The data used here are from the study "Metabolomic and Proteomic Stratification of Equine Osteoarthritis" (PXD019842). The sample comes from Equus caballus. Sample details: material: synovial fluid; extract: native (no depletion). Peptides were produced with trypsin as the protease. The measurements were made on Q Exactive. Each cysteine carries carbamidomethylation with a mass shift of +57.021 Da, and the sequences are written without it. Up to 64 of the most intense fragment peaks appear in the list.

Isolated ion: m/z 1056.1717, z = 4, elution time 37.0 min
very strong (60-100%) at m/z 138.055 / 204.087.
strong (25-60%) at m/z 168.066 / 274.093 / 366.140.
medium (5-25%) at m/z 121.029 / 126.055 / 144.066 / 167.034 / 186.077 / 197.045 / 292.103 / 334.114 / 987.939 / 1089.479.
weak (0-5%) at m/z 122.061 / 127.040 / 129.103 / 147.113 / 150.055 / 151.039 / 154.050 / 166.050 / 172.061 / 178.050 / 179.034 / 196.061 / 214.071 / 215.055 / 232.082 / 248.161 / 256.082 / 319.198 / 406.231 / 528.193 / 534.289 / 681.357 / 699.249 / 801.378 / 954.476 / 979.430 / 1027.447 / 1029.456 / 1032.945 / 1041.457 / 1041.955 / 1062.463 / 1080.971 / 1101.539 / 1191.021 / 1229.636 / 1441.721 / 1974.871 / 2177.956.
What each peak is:
147.113  y1+ +K
248.161  y2+ +T
319.198  y3+ +A
406.231  y4+ +S
534.289  y5+ +Q
681.357  y6+ +F
954.476  y8+ +CL
1101.539  y9+ +F
1229.636  y10+ +K
1441.721  y12+ +PD
801.378  y13++ +C
129.103  y1-H2O+
138.055  oxonium HexNAc fragment
144.066  oxonium HexNAc fragment
168.066  oxonium HexNAc-2H2O
186.077  oxonium HexNAc-H2O
204.087  oxonium HexNAc
274.093  oxonium NeuAc-H2O
292.103  oxonium NeuAc
366.140  oxonium HexHexNAc
528.193  oxonium Hex2HexNAc
987.939  Y0++
1089.479  Y1++
1191.021  Y2++
1974.871  Y0+
2177.956  Y1+
Peptide matches:
* N(HexNAc5Hex4NeuAc2)GSDCPDKFCLFQSATK isolated at M+1, 0.90
Elemental formula: C169H266N30O90S2
Theoretical neutral mass: 4219.6601 Da
Cleavages seen: 11 of 16
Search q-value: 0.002
From protein: Transferrin (O97677)
Protein positions: 6-22
Measured neutral mass: 4220.658 Da (M+1 peak)
Order not fixed by the main ion series: N1-D4, P6-D7, C10-L11